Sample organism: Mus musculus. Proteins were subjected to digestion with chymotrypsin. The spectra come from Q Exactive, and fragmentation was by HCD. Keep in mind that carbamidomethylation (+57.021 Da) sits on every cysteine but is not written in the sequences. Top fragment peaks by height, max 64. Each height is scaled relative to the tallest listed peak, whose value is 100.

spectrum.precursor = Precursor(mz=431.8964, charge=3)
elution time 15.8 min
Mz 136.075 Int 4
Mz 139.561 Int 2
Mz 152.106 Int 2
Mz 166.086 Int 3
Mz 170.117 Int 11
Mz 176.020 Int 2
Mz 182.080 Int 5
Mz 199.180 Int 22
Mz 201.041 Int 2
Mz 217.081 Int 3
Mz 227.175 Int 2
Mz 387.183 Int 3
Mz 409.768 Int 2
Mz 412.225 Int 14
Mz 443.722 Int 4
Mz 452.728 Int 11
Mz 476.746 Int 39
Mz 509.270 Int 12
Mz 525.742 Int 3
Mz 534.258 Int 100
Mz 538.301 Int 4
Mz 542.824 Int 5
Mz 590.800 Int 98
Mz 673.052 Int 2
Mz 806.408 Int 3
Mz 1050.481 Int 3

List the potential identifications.
LLDEERSRLY, probability 0.99

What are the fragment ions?
Y immonium	136.075
y_1	182.080
a_2	199.180
b_2	227.175
y_6²⁺	412.225
y_7²⁺	476.746
y_8-NH3²⁺	525.742
y_8²⁺	534.258
y_4	538.301
y_9²⁺	590.800
y_6-NH3	806.408
y_8-NH3	1050.481

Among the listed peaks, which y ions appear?
y1, y4, y6, y7, y8 and y9.

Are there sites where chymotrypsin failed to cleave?
Missed after L1, L2 and L9; count 3.

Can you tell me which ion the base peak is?
Peak m/z 534.258 -> y_8²⁺: the last 8 residues (DEERSRLY), charge 2+.